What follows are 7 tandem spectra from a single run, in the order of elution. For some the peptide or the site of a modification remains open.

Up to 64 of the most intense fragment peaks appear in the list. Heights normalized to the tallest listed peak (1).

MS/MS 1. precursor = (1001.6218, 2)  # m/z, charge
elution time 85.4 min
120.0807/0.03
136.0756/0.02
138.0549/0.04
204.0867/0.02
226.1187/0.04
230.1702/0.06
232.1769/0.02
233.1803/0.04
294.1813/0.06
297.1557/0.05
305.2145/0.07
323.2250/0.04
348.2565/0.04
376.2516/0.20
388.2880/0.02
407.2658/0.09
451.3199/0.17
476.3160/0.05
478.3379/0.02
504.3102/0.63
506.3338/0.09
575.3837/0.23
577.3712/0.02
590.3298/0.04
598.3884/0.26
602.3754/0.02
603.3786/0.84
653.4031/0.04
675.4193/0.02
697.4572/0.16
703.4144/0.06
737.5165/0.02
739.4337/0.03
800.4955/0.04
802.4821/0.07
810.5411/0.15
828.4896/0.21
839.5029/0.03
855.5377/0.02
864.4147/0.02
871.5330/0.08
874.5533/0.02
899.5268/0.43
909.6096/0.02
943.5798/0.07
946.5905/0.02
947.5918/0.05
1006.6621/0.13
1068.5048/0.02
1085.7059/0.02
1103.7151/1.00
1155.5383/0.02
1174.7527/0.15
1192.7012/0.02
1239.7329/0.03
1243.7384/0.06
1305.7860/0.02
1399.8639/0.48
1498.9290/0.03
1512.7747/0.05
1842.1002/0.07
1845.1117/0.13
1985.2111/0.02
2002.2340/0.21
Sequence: (tmtpro)-AQVPQAPPVLVFK(tmtpro)
Match confidence: secure
Could also be: nothing close
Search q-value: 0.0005
Order taken from the database: P4-Q5
Identified fragments:
120.0807/0.03 imm. F
136.0756/0.02 ?
138.0549/0.04 ?
204.0867/0.02 ?
226.1187/0.04 int PQ
230.1702/0.06 ?
232.1769/0.02 ?
233.1803/0.04 ?
294.1813/0.06 int PPV
297.1557/0.05 int PQA
305.2145/0.07 intact tag
323.2250/0.04 ?
348.2565/0.04 a1+
376.2516/0.20 b1+
388.2880/0.02 ?
407.2658/0.09 int PPVL
451.3199/0.17 y1+
476.3160/0.05 a2+
478.3379/0.02 ?
504.3102/0.63 b2+
506.3338/0.09 int PPVLV
575.3837/0.23 a3+
577.3712/0.02 ?
590.3298/0.04 int PQAPPV
598.3884/0.26 y2+
602.3754/0.02 ?
603.3786/0.84 b3+
653.4031/0.04 int PPVLVF
675.4193/0.02 ?
697.4572/0.16 y3+
703.4144/0.06 ?
737.5165/0.02 ?
739.4337/0.03 ?
800.4955/0.04 a5+
802.4821/0.07 ?
810.5411/0.15 y4+
828.4896/0.21 b5+
839.5029/0.03 ?
855.5377/0.02 ?
864.4147/0.02 ?
871.5330/0.08 a6+
874.5533/0.02 ?
899.5268/0.43 b6+
909.6096/0.02 y5+
943.5798/0.07 ?
946.5905/0.02 ?
947.5918/0.05 ?
1006.6621/0.13 y6+
1068.5048/0.02 ?
1085.7059/0.02 ?
1103.7151/1.00 y7+
1155.5383/0.02 ?
1174.7527/0.15 y8+
1192.7012/0.02 b9+
1239.7329/0.03 ?
1243.7384/0.06 ?
1305.7860/0.02 b10+
1399.8639/0.48 y10+
1498.9290/0.03 y11+
1512.7747/0.05 ?
1842.1002/0.07 ?
1845.1117/0.13 ?
1985.2111/0.02 ?
2002.2340/0.21 precursor+

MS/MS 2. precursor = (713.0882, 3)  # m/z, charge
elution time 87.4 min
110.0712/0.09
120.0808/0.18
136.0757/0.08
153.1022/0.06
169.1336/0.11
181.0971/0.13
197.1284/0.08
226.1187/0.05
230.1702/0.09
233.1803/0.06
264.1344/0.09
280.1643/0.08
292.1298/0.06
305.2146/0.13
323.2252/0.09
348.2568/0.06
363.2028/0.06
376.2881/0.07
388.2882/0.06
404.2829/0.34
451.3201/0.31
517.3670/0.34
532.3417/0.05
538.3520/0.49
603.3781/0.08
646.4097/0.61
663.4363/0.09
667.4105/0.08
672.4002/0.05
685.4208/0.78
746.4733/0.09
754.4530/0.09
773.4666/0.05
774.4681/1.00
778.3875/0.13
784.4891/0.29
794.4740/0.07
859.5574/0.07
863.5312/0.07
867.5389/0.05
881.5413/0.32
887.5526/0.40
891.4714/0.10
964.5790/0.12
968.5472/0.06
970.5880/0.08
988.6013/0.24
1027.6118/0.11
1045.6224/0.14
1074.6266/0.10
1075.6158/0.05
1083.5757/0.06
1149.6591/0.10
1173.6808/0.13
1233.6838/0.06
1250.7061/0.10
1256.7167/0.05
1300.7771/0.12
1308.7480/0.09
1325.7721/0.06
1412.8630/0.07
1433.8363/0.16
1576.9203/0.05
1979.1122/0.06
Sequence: (tmtpro)-VLEQLTGQT(-h2o)PVFSK(tmtpro)
Match confidence: probable
Could also be: nothing close
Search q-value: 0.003
Order taken from the database: none
Identified fragments:
110.0712/0.09 ?
120.0808/0.18 imm. F
136.0757/0.08 ?
153.1022/0.06 int T(-h2o)P-CO
169.1336/0.11 int PV-CO
181.0971/0.13 int T(-h2o)P
197.1284/0.08 int PV
226.1187/0.05 ?
230.1702/0.09 ?
233.1803/0.06 ?
264.1344/0.09 ?
280.1643/0.08 int T(-h2o)PV
292.1298/0.06 ?
305.2146/0.13 intact tag
323.2252/0.09 ?
348.2568/0.06 ?
363.2028/0.06 ?
376.2881/0.07 a1+
388.2882/0.06 ?
404.2829/0.34 b1+
451.3201/0.31 y1+
517.3670/0.34 b2+
532.3417/0.05 ?
538.3520/0.49 y2+
603.3781/0.08 ?
646.4097/0.61 b3+
663.4363/0.09 ?
667.4105/0.08 y3-H2O+
672.4002/0.05 ?
685.4208/0.78 y3+
746.4733/0.09 a4+
754.4530/0.09 ?
773.4666/0.05 ?
774.4681/1.00 b4+
778.3875/0.13 ?
784.4891/0.29 y4+
794.4740/0.07 ?
859.5574/0.07 a5+
863.5312/0.07 y5-H2O+
867.5389/0.05 ?
881.5413/0.32 y5+
887.5526/0.40 b5+
891.4714/0.10 ?
964.5790/0.12 y6+
968.5472/0.06 ?
970.5880/0.08 b6-H2O+
988.6013/0.24 b6+
1027.6118/0.11 b7-H2O+
1045.6224/0.14 b7+
1074.6266/0.10 y7-H2O+
1075.6158/0.05 y7-NH3+
1083.5757/0.06 ?
1149.6591/0.10 y8+
1173.6808/0.13 b8+
1233.6838/0.06 y9-NH3+
1250.7061/0.10 y9+
1256.7167/0.05 b9+
1300.7771/0.12 ?
1308.7480/0.09 ?
1325.7721/0.06 ?
1412.8630/0.07 ?
1433.8363/0.16 ?
1576.9203/0.05 ?
1979.1122/0.06 ?

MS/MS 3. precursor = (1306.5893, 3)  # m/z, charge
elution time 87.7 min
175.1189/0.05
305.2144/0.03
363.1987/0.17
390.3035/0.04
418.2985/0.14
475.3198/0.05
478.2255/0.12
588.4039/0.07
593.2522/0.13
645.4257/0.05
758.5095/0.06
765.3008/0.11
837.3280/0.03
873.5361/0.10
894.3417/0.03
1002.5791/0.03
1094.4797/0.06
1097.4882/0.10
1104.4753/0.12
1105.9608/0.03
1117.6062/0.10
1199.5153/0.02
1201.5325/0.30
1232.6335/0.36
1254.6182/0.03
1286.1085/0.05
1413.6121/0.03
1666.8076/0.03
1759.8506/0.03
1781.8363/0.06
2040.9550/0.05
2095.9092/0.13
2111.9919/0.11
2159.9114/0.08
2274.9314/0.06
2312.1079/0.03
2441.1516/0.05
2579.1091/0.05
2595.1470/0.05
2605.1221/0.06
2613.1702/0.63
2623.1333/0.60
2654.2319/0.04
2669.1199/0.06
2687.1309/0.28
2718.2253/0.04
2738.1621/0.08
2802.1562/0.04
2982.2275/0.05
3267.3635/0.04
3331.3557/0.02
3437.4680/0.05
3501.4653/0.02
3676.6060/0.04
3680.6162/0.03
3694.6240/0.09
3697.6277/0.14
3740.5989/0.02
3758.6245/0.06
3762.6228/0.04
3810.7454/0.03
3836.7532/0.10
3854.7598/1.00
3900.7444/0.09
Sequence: (tmtpro)-LGLGIDEDDPTVDDTSAAVTEEM(ox)PPLEGDDDTSR + a sodium ion in place of a proton (+21.982 Da) (site open)
Match confidence: probable
Could also be: nothing close
Identified fragments:
175.1189/0.05 y1+
305.2144/0.03 intact tag
363.1987/0.17 y3+
390.3035/0.04 a1+
418.2985/0.14 b1+
475.3198/0.05 b2+
478.2255/0.12 y4+
588.4039/0.07 b3+
593.2522/0.13 y5+
645.4257/0.05 b4+
758.5095/0.06 b5+
765.3008/0.11 y7+
837.3280/0.03 ?
873.5361/0.10 b6+
894.3417/0.03 y8+
1002.5791/0.03 b7+
1094.4797/0.06 ?
1097.4882/0.10 ?
1104.4753/0.12 y10+
1105.9608/0.03 ?
1117.6062/0.10 b8+
1199.5153/0.02 ?
1201.5325/0.30 y11+
1232.6335/0.36 b9+
1254.6182/0.03 ?
1286.1085/0.05 ?
1413.6121/0.03 y13-CH4SO+
1666.8076/0.03 b13+
1759.8506/0.03 ?
1781.8363/0.06 b14+
2040.9550/0.05 b17+
2095.9092/0.13 ?
2111.9919/0.11 b18+
2159.9114/0.08 ?
2274.9314/0.06 ?
2312.1079/0.03 b20+
2441.1516/0.05 b21+
2579.1091/0.05 ?
2595.1470/0.05 ?
2605.1221/0.06 ?
2613.1702/0.63 ?
2623.1333/0.60 ?
2654.2319/0.04 ?
2669.1199/0.06 y25-NH3+
2687.1309/0.28 ?
2718.2253/0.04 ?
2738.1621/0.08 ?
2802.1562/0.04 ?
2982.2275/0.05 ?
3267.3635/0.04 ?
3331.3557/0.02 ?
3437.4680/0.05 ?
3501.4653/0.02 ?
3676.6060/0.04 ?
3680.6162/0.03 ?
3694.6240/0.09 ?
3697.6277/0.14 ?
3740.5989/0.02 ?
3758.6245/0.06 ?
3762.6228/0.04 ?
3810.7454/0.03 ?
3836.7532/0.10 ?
3854.7598/1.00 ?
3900.7444/0.09 ?

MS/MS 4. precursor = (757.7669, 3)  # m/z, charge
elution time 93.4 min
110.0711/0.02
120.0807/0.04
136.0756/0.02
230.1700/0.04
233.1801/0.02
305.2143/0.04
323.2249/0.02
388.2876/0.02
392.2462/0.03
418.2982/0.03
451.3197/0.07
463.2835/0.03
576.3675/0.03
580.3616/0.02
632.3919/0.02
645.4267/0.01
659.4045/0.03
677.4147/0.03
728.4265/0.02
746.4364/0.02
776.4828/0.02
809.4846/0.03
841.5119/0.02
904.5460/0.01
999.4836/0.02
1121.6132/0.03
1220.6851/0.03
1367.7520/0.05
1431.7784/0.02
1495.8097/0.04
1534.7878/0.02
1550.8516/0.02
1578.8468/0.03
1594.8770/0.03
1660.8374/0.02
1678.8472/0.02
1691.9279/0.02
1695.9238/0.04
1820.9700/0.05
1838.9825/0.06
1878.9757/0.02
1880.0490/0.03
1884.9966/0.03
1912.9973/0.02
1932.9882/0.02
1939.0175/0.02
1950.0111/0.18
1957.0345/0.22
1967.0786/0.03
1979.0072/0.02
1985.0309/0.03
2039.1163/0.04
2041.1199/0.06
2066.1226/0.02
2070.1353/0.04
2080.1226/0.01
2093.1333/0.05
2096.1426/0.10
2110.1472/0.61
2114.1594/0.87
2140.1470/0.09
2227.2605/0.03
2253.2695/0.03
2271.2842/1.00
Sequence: not identified

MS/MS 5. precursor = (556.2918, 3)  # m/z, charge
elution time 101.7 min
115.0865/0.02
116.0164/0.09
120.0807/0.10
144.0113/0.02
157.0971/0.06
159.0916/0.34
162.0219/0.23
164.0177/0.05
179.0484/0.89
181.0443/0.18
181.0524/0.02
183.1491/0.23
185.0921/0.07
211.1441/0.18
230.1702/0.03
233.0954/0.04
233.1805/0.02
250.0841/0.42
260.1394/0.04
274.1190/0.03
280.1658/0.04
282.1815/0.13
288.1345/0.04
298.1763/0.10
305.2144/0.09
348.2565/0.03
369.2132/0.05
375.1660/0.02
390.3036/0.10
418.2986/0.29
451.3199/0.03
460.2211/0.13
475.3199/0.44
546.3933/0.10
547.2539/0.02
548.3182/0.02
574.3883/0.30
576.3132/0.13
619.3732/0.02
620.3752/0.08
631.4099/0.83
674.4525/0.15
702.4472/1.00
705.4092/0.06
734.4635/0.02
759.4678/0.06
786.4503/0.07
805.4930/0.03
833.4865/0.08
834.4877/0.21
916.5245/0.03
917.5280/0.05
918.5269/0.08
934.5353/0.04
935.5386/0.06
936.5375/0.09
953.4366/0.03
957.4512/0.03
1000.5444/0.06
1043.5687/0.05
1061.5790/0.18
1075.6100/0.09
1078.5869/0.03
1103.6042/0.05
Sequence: (tmtpro)-IGVGAMTWSPLAC(cam)
Match confidence: secure
Could also be: nothing close
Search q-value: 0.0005
Order taken from the database: P10-L11
Identified fragments:
115.0865/0.02 ?
116.0164/0.09 ?
120.0807/0.10 ?
144.0113/0.02 ?
157.0971/0.06 int GV
159.0916/0.34 imm. W
162.0219/0.23 ?
164.0177/0.05 ?
179.0484/0.89 y1+
181.0443/0.18 ?
181.0524/0.02 ?
183.1491/0.23 int PL-CO
185.0921/0.07 int SP
211.1441/0.18 int PL
230.1702/0.03 ?
233.0954/0.04 int MT
233.1805/0.02 ?
250.0841/0.42 y2+
260.1394/0.04 int TW-CO
274.1190/0.03 int WS
280.1658/0.04 int SPL-H2O
282.1815/0.13 int PLA
288.1345/0.04 int TW
298.1763/0.10 int SPL
305.2144/0.09 intact tag
348.2565/0.03 ?
369.2132/0.05 int SPLA
375.1660/0.02 int TWS
390.3036/0.10 a1+
418.2986/0.29 b1+
451.3199/0.03 ?
460.2211/0.13 y4+
475.3199/0.44 b2+
546.3933/0.10 a3+
547.2539/0.02 y5+
548.3182/0.02 ?
574.3883/0.30 b3+
576.3132/0.13 ?
619.3732/0.02 ?
620.3752/0.08 ?
631.4099/0.83 b4+
674.4525/0.15 a5+
702.4472/1.00 b5+
705.4092/0.06 ?
734.4635/0.02 ?
759.4678/0.06 ?
786.4503/0.07 ?
805.4930/0.03 a6+
833.4865/0.08 b6+
834.4877/0.21 ?
916.5245/0.03 b7-H2O+
917.5280/0.05 ?
918.5269/0.08 ?
934.5353/0.04 b7+
935.5386/0.06 ?
936.5375/0.09 ?
953.4366/0.03 ?
957.4512/0.03 ?
1000.5444/0.06 ?
1043.5687/0.05 ?
1061.5790/0.18 ?
1075.6100/0.09 ?
1078.5869/0.03 ?
1103.6042/0.05 ?

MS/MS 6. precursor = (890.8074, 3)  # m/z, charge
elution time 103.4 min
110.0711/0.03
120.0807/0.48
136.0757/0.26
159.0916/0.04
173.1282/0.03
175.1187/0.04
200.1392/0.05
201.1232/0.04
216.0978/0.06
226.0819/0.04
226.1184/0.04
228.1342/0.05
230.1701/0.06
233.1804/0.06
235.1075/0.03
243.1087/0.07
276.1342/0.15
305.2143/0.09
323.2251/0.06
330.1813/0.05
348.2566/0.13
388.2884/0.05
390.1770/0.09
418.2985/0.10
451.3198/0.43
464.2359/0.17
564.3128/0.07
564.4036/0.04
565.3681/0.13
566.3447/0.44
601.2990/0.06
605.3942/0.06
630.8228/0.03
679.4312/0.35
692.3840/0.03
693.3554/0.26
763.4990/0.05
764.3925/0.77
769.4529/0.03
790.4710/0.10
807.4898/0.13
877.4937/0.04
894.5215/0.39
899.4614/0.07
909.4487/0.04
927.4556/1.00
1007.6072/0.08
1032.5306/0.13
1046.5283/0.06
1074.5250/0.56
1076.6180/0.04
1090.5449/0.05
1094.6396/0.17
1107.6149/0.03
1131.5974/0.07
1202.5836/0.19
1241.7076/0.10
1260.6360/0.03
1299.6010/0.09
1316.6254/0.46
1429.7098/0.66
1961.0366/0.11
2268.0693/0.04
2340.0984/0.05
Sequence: (tmtpro)-C(cam)VEAYFQNLFSLSQLDK(tmtpro)
Match confidence: secure
Could also be: nothing close
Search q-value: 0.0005
Order taken from the database: C1-V2
Identified fragments:
110.0711/0.03 ?
120.0807/0.48 imm. F
136.0757/0.26 imm. Y
159.0916/0.04 ?
173.1282/0.03 int SL-CO
175.1187/0.04 ?
200.1392/0.05 int NL-CO
201.1232/0.04 int SL
216.0978/0.06 int SQ
226.0819/0.04 ?
226.1184/0.04 ?
228.1342/0.05 int NL
230.1701/0.06 ?
233.1804/0.06 ?
235.1075/0.03 int AY
243.1087/0.07 int QN
276.1342/0.15 int FQ
305.2143/0.09 intact tag
323.2251/0.06 ?
330.1813/0.05 ?
348.2566/0.13 ?
388.2884/0.05 ?
390.1770/0.09 int FQN
418.2985/0.10 ?
451.3198/0.43 y1+
464.2359/0.17 ?
564.3128/0.07 b2+
564.4036/0.04 ?
565.3681/0.13 ?
566.3447/0.44 y2+
601.2990/0.06 ?
605.3942/0.06 ?
630.8228/0.03 ?
679.4312/0.35 y3+
692.3840/0.03 ?
693.3554/0.26 b3+
763.4990/0.05 ?
764.3925/0.77 b4+
769.4529/0.03 ?
790.4710/0.10 ?
807.4898/0.13 y4+
877.4937/0.04 y5-NH3+
894.5215/0.39 y5+
899.4614/0.07 a5+
909.4487/0.04 b5-H2O+
927.4556/1.00 b5+
1007.6072/0.08 y6+
1032.5306/0.13 ?
1046.5283/0.06 a6+
1074.5250/0.56 b6+
1076.6180/0.04 y7-H2O+
1090.5449/0.05 ?
1094.6396/0.17 y7+
1107.6149/0.03 ?
1131.5974/0.07 ?
1202.5836/0.19 b7+
1241.7076/0.10 y8+
1260.6360/0.03 ?
1299.6010/0.09 b8-NH3+
1316.6254/0.46 b8+
1429.7098/0.66 b9+
1961.0366/0.11 y14-NH3+
2268.0693/0.04 ?
2340.0984/0.05 ?

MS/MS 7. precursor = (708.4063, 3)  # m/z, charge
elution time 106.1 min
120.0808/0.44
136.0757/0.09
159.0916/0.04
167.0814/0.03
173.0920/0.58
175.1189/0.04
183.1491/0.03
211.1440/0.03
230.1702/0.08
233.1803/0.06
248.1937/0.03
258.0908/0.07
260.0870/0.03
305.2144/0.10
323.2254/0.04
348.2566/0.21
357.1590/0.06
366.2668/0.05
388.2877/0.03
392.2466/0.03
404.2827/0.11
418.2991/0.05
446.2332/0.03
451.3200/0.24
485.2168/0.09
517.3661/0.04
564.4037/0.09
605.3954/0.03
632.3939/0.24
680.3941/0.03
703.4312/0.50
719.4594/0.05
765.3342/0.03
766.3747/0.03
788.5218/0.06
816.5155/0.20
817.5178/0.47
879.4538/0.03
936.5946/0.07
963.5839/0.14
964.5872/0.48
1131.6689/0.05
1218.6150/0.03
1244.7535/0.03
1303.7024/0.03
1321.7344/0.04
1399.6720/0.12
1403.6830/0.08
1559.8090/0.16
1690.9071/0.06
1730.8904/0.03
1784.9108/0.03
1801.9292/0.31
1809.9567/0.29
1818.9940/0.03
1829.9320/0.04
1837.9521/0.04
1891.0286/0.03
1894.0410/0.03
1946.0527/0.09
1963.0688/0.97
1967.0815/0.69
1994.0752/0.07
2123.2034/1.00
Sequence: unidentified

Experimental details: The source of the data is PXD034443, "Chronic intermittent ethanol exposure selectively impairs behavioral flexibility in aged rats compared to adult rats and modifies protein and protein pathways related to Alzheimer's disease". The sample was obtained from Rattus norvegicus. Conditions of this sample: material: hippocampus; time: aged (70 weeks old at start); tmt mix: ethanol gavage and water gavage rats; fraction: 5. The enzyme used for digestion was trypsin. Which instrument? Q Exactive HF.